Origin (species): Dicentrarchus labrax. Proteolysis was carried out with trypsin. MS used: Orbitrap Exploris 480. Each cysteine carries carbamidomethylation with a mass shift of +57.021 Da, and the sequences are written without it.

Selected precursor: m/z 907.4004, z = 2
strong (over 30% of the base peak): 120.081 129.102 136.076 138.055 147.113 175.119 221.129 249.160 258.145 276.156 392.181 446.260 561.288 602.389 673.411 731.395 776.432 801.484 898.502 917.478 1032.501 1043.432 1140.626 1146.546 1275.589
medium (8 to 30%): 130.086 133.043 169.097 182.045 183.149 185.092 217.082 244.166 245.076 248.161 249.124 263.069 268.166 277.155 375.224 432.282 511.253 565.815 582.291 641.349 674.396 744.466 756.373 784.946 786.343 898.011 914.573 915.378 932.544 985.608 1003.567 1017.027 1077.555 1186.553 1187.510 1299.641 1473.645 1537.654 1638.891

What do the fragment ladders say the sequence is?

The precursor at m/z 907.4004 with charge 2+ has a neutral mass of 1812.786 Da.

y ions read from the C-terminal end; the starting point is water plus a proton (19.018):
y1 147.113: +128.095 = K
y2 276.156: +129.043 = E
y3 375.224: +99.068 = V
y4 446.260: +71.036 = A
y5 561.288: +115.028 = D
y7 731.395: +170.107 = a gap (could be A + V, or G + L/I, in either order)
y8 917.478: +186.083 = W
y9 1032.501: +115.023 = D
y10 1146.546: +114.045 = N
y11 1275.589: +129.043 = E
y13 1537.654: +262.065 = a gap (could be D + M(+15.99), or M + M, in either order)
Final y -> MH+: 276.14 = a gap (could be L/I + Y, in either order)

b ladder, starting at 1.007 for a proton, read from the N-terminus:
b2 277.155: +276.148 = a gap (could be L/I + Y, in either order)
b3 392.181: +115.026 = D

Across the two ladders, b 392.181 to the complement of y 1275.589: 147.03 = M(+15.99)

Together the steps give (276.148 Da)DM(ox)ENDW(170.107 Da)DAVEK, with each open stretch written as its mass.

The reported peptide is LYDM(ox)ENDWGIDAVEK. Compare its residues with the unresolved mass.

276.148: LY, 276.147 by calculation
170.107: GI, 170.106 by calculation
The peptide's calculated mass is 1812.788 Da.

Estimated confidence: 99%
Identified fragments: [(129.102, "y1-H2O"), (130.086, "y1-NH3"), (136.076, "Y immonium"), (147.113, "y1"), (249.160, "a2"), (258.145, "y2-H2O"), (276.156, "y2"), (277.155, "b2"), (375.224, "y3"), (392.181, "b3"), (446.260, "y4"), (561.288, "y5"), (731.395, "y7"), (917.478, "y8"), (1032.501, "y9"), (1146.546, "y10"), (1275.589, "y11"), (1473.645, "y13-CH4SO"), (1537.654, "y13")]